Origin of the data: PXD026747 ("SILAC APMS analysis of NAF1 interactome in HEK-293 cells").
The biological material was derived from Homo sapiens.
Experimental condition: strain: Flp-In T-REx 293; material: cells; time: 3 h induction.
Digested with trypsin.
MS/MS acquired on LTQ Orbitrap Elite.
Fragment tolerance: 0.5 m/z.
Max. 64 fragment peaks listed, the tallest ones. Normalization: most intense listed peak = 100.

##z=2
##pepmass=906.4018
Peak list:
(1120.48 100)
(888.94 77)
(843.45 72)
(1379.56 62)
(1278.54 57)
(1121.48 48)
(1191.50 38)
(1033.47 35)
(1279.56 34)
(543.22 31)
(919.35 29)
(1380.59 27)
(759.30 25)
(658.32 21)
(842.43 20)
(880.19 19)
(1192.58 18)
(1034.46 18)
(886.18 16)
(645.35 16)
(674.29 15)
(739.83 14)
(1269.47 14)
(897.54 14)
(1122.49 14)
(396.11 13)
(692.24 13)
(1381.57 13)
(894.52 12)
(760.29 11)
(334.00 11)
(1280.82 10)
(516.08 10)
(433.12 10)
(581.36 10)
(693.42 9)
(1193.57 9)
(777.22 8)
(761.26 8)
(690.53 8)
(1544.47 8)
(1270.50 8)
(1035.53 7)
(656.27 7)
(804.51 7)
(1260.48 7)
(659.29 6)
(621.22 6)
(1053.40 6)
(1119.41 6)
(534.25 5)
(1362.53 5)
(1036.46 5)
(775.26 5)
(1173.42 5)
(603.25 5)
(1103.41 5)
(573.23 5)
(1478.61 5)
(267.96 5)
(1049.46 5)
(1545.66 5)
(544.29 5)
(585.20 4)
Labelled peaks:
396.11	y3
543.22	y4
658.32	y5
759.30	y6
919.35	y7
1033.47	y8
1120.48	y9
1191.50	y10
1278.54	y11
1379.56	y12
690.53	y12++
1478.61	y13
739.83	y13++
804.51	y14++
334.00	b3
433.12	b4
534.25	b5
621.22	b6
692.24	b7
1053.40	b10
1269.47	b12
1544.47	b14
1103.41	y9-NH3
1173.42	y10-H2O
1260.48	y11-H2O
1362.53	y12-NH3
516.08	b5-H2O
603.25	b6-H2O
674.29	b7-H2O
897.54	p-H2O++
544.29	y4 13C
659.29	y5 13C
760.29	y6 13C
1034.46	y8 13C
1121.48	y9 13C
1192.58	y10 13C
1270.50	b12 13C
1279.56	y11 13C
1380.59	y12 13C
1545.66	b14 13C
Best match: FGEVTSASNC[Carbamidomethyl]TDFQSR[Label:13C(6)] [0.99]
Calculated monoisotopic mass: 1810.7888 Da; Precursor error: +0.2 ppm; Explained intensity: 68%; Bonds covered: 13 of 15; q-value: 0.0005; Taxon: Homo sapiens